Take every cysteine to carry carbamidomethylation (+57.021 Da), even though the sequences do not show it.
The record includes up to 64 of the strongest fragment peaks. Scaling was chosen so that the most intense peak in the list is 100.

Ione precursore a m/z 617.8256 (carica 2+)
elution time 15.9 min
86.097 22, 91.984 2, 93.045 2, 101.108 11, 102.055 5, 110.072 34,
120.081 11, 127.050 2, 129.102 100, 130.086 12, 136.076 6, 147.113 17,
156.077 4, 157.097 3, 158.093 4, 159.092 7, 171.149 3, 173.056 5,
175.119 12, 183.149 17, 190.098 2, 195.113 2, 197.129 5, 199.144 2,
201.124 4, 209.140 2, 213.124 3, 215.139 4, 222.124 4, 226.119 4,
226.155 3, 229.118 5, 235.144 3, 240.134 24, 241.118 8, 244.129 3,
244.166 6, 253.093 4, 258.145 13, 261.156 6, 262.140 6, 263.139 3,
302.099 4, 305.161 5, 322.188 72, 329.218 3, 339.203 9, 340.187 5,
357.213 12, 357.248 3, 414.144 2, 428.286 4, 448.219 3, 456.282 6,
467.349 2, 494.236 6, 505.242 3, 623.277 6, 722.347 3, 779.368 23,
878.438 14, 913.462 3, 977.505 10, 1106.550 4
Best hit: KEVVGVEGDFR
ID confidence: 0.99
Modified residues: none
Calculated mass: 1233.6354 Da
Precursor error: +1.0 ppm
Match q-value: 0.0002
Stretches of unproven order: G8-D9
Fragment annotation: a1+ 101.108, immonium E 102.055, immonium F 120.081, int(VG-CO) 129.102, int(VG) 157.097, y1-NH3+ 158.093, int(VV-CO) 171.149, int(GD) 173.056, y1+ 175.119, int(VV) 199.144, int(EV-CO) 201.124, int(EV) 229.118, b2-H2O+ 240.134, b2-NH3+ 241.118, b2+ 258.145, int(EGD) 302.099, y2-NH3+ 305.161, y2+ 322.188, a3+ 329.218, b3-H2O+ 339.203, b3-NH3+ 340.187, b3+ 357.213, a4+ 428.286, b4+ 456.282, y4+ 494.236, y5+ 623.277, y6+ 722.347, y7+ 779.368, y8+ 878.438, b9+ 913.462, y9+ 977.505, y10+ 1106.550

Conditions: The study examines how the fish pathogen Vibrio anguillarum adapts its proteome to conditions mimicking vibriosis: growth phase, oxidative stress, iron limitation and exposure to salmon serum (complement). Cell pellets and secretomes were profiled by label-free proteomics. Sample conditions: organism: Vibrio anguillarum. Proteolytic enzyme: trypsin. These are HCD spectra acquired on Q Exactive.